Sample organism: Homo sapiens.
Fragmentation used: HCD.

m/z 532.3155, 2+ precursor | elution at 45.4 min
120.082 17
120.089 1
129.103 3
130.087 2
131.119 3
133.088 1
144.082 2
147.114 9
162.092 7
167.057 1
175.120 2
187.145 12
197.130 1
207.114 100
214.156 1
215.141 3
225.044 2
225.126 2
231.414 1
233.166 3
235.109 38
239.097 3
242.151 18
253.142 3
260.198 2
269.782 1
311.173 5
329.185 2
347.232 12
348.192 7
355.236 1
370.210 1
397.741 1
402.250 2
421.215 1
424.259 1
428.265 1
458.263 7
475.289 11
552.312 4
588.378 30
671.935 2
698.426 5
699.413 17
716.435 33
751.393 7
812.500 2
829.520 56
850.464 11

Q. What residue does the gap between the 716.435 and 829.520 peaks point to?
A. The gap is 113.085, which matches leucine or isoleucine (L/I), residue mass 113.084.

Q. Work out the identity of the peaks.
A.
y1 +K: 147.11
y2 +I: 260.20
y3 +S: 347.23
y4 +Q: 475.29
y5 +L: 588.38
y6 +Q: 716.44
y7 +L: 829.52
b2 +SF: 235.11
b3 +L: 348.19
y1-18: 129.10
y1-17: 130.09
y4-17: 458.26
y6-18: 698.43
y6-17: 699.41
y7-17: 812.50
a2: 207.11
int. LQ-28: 214.16
int. LQ: 242.15
int. LQS-18: 311.17
int. LQS: 329.19
int. LQL: 355.24
int. QLQ: 370.21
imm. F: 120.08

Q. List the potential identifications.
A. SFLQLQSIK [99%]

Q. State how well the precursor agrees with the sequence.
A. Referenced to the computed m/z of 532.3109, the error is +8.5 ppm.

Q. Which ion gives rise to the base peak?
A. That peak, m/z 207.114, is a2: the first 2 residues (SF), charge 1+, minus CO.

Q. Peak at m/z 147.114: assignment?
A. The annotation at m/z 147.114 is y1, which stands for the last residue (K), charge 1+.

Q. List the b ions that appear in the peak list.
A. b2 and b3.